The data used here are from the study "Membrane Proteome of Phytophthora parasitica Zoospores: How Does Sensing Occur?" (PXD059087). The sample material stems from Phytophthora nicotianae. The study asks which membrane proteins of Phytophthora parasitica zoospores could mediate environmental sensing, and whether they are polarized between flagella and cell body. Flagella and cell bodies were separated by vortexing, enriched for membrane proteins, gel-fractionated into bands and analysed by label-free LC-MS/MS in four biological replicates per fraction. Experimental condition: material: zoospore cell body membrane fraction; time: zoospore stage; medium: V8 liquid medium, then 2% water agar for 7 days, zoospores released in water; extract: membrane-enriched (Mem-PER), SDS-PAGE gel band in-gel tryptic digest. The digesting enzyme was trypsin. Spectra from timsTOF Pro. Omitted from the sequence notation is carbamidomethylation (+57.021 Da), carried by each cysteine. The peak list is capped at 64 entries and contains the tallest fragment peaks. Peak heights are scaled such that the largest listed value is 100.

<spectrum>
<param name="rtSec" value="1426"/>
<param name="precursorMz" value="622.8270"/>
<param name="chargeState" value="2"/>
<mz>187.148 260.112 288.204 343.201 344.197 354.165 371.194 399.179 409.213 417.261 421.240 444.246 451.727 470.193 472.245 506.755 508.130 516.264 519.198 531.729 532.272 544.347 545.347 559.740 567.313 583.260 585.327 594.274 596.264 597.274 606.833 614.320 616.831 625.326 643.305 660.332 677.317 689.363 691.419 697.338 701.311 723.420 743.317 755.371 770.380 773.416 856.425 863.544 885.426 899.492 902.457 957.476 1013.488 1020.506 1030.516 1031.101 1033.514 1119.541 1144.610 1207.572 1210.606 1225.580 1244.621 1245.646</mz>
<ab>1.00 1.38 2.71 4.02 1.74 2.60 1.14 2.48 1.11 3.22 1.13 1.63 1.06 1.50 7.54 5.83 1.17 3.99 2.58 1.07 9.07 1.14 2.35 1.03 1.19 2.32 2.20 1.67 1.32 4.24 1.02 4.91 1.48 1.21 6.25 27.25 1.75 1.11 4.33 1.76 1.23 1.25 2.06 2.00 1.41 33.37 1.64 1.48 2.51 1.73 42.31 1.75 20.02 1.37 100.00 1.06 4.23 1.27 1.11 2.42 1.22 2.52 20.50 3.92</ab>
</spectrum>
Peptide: TIQEIQDELR
Posterior probability: 99%
Modifications: none | Calculated monoisotopic mass: 1243.6408 Da | Mass error: -1.1 ppm | Bond coverage: 6 of 9 | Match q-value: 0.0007 | Neutral mass: 1243.639 Da | Residues the ladder does not order: T1-I2, D7-E8, L9-R10
Peak identities: y2 at 288.204, b3 at 343.201, int. IQE at 371.194, a4 at 444.246, y7²⁺ at 451.727, b4 at 472.245, y8-H2O²⁺ at 506.755, y4 at 532.272, b5-H2O at 567.313, b5 at 585.327, precursor-NH3²⁺ at 614.320, y5-NH3 at 643.305, y5 at 660.332, y6 at 773.416, y7-NH3 at 885.426, y7 at 902.457, y8-NH3 at 1013.488, y8 at 1030.516